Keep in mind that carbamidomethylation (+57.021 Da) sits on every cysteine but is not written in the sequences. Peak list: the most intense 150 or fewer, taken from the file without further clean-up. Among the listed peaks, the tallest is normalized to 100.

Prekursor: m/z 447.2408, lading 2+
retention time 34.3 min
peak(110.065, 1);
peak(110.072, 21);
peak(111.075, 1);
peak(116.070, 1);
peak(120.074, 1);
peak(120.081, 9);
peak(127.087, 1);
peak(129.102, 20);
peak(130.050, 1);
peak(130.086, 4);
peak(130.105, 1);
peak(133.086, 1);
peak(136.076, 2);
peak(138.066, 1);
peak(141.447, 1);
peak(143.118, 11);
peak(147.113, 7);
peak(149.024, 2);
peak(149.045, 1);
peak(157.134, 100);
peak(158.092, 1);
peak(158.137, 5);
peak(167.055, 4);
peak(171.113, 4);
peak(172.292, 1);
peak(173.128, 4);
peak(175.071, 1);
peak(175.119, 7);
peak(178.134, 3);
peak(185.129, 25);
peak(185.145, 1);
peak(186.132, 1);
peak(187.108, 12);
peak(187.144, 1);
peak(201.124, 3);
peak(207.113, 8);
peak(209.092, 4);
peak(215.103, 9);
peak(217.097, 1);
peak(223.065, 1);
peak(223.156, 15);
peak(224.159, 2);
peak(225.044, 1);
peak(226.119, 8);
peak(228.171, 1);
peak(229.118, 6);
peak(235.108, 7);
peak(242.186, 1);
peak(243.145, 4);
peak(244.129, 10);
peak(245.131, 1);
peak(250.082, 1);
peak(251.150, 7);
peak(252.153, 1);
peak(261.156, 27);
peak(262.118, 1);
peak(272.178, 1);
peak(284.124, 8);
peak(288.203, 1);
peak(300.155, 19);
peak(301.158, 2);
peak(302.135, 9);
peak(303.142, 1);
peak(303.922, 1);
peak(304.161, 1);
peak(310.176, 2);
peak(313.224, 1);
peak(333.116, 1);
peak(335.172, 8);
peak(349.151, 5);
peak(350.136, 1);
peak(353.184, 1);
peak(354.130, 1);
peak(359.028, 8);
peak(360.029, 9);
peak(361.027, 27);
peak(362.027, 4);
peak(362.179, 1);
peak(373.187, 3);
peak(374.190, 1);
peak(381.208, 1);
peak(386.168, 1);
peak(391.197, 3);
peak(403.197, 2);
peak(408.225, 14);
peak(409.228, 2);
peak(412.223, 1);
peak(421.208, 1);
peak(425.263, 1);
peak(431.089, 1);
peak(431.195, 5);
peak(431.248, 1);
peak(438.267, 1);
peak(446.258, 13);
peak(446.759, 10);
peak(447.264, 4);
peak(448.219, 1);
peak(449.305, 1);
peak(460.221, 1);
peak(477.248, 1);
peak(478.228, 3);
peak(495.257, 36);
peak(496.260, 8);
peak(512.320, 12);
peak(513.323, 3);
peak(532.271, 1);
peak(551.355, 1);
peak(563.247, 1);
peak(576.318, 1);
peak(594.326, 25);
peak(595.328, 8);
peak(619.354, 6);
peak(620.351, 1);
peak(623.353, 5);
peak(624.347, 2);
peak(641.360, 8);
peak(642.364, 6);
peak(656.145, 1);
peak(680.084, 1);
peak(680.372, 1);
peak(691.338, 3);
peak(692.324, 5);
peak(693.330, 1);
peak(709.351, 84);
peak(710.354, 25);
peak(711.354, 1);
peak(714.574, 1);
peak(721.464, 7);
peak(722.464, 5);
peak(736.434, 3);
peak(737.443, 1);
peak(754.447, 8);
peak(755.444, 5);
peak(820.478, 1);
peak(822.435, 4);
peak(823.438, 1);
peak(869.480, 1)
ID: ALDVSFNK
P(correct): 0.99
Modifications: none | Formula: C40H64N10O13 | Precursor mass error: +1.8 ppm | Matched intensity: 63% | Bonds covered: 7 of 7 | Protein match: COP9 signalosome complex subunit 8 (COPS8, Q99627) | Location: 171-178 | Order not fixed by the main ion series: none
What each peak is:
imm F: 120.081
y1-H2O: 129.102
y1-NH3: 130.086
y1-H2O 13C: 130.105
y1: 147.113
a2: 157.134
a2 13C: 158.137
b2: 185.129
b2 13C: 186.132
int VS: 187.108
int LD-CO: 201.124
int SF-CO: 207.113
int DV: 215.103
int SF-H2O: 217.097
int LD: 229.118
int SF: 235.108
y2-H2O: 243.145
y2-NH3: 244.129
y2-NH3 13C: 245.131
y2: 261.156
int FN: 262.118
int DVS-H2O: 284.124
b3: 300.155
b3 13C: 301.158
int DVS: 302.135
int SFN: 349.151
y3-NH3: 391.197
y3: 408.225
y3 13C: 409.228
int VSFN: 448.219
y4-H2O: 477.248
y4-NH3: 478.228
y4: 495.257
y4 13C: 496.260
y5-H2O: 576.318
y5: 594.326
y5 13C: 595.328
y6-H2O: 691.338
y6-NH3: 692.324
y6-NH3 13C: 693.330
y6: 709.351
y6 13C: 710.354
y6 13C2: 711.354
y7: 822.435
y7 13C: 823.438

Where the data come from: The sample was obtained from Homo sapiens. Fragmentation: HCD.